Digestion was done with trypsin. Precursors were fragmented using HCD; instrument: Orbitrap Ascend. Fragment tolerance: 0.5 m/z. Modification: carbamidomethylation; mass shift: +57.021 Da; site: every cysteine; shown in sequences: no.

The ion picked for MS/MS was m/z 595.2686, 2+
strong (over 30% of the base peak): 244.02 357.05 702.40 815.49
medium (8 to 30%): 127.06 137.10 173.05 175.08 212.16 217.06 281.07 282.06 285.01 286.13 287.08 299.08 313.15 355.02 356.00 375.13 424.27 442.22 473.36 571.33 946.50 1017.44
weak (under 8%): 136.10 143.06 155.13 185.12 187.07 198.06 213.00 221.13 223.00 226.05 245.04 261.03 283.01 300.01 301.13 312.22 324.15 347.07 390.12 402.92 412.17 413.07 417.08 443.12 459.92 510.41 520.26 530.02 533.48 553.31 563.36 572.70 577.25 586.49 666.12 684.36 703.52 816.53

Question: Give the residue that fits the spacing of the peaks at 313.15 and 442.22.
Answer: That is a gap of 129.07, so it matches glutamate (E) (residue mass 129.04).

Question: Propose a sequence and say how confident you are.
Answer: GDAMIMEETGK(+8) (secure, 99%)

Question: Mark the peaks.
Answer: 137.10 y1-H2O | 173.05 b2 | 212.16 y2 | 226.05 b3-H2O | 244.02 b3 | 313.15 y3 | 347.07 a4 | 357.05 b4-H2O | 375.13 b4 | 424.27 y4-H2O | 442.22 y4 | 443.12 y4 isotope | 553.31 y5-H2O | 571.33 y5 | 684.36 y6-H2O | 702.40 y6 | 703.52 y6 isotope | 815.49 y7 | 816.53 y7 isotope | 946.50 y8 | 1017.44 y9

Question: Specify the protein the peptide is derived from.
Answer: Proliferation-associated protein 2G4 (PA2G4, Q9UQ80), residues 52 to 62.

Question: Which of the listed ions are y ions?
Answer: y2, y3, y4, y5, y6, y7, y8 and y9.

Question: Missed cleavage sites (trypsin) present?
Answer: Missed sites: 0.

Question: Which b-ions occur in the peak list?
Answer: b2, b3 and b4.